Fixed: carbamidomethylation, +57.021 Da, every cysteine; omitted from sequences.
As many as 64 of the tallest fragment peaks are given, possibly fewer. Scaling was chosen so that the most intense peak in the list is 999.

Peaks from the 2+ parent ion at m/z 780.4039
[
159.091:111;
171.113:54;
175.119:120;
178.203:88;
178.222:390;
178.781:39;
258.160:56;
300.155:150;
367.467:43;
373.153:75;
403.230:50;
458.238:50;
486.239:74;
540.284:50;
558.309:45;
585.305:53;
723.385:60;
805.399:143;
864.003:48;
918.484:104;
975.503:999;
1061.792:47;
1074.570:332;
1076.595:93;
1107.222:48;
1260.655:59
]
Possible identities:
1) LGEWVGLCK[GG]IDR	confident
PTMs: a diglycine remnant of ubiquitin on K9; Formula: C68H110N20O20S; Calculated mass: 1558.7926 Da; Precursor mass error: +0.4 ppm; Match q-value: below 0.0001; Protein match: Small ribosomal subunit protein eS12 (RPS12, P25398); Protein's organism: Homo sapiens; Observed mass: 1558.793 Da; Order not shown by the fragments: L1-G2, C8-K9, I10-D11
Annotated peaks:
* 175.12 = y1
* 403.23 = y3
* 805.40 = y5
* 918.48 = y6
* 975.50 = y7
* 1074.57 = y8
* 1260.66 = y9
* 171.11 = b2
* 300.16 = b3
* 486.24 = b4
* 585.31 = b5
* 458.24 = a4
* 373.15 = GEW internal
* 159.09 = immonium W

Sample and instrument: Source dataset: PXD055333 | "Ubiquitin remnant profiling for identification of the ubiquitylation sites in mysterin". The origin of the sample is Homo sapiens. The peptides come from proteins digested with trypsin. Fragmentation by HCD; spectra measured on Orbitrap Fusion Lumos.